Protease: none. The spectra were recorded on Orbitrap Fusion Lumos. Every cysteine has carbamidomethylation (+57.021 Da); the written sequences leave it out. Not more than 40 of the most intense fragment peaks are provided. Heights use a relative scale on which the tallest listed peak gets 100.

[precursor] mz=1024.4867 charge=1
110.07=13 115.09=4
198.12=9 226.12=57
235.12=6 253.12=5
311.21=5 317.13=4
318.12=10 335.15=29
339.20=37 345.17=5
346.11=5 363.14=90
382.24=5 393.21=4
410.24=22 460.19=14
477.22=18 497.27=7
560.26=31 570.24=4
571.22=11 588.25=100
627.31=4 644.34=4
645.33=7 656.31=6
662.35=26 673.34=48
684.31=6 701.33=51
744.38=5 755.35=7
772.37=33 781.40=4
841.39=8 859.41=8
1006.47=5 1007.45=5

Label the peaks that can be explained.
253.12 -> y2, 662.35 -> y6, 363.14 -> b3, 460.19 -> b4, 588.25 -> b5, 701.33 -> b6, 772.37 -> b7, 859.41 -> b8, 644.34 -> y6-H2O, 645.33 -> y6-NH3, 781.40 -> y7-H2O, 570.24 -> b5-H2O, 571.22 -> b5-NH3, 684.31 -> b6-NH3, 755.35 -> b7-NH3, 841.39 -> b8-H2O, 335.15 -> a3, 560.26 -> a5, 673.34 -> a6, 744.38 -> a7, 1006.47 -> prec-H2O, 1007.45 -> prec-NH3, 198.12 -> internal PQ-CO, 226.12 -> internal PQ, 235.12 -> internal HP, 339.20 -> internal PQL, 410.24 -> internal PQLA, 477.22 -> internal NHPQ, 497.27 -> internal PQLAS, 110.07 -> imm(H)

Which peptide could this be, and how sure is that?
(-17.03)-QNHPQLASF
Confidence in the match: very high

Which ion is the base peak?
The ion b5 gives the peak at m/z 588.25; it corresponds to the first 5 residues (QNHPQ), charge 1+.

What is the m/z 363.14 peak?
At m/z 363.14 the ion is b3, which denotes the first 3 residues (QNH), charge 1+.

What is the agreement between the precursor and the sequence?
Calculation gives m/z 1024.4847, hence an error of +2.0 ppm.

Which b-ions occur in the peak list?
b3, b4, b5, b6, b7 and b8.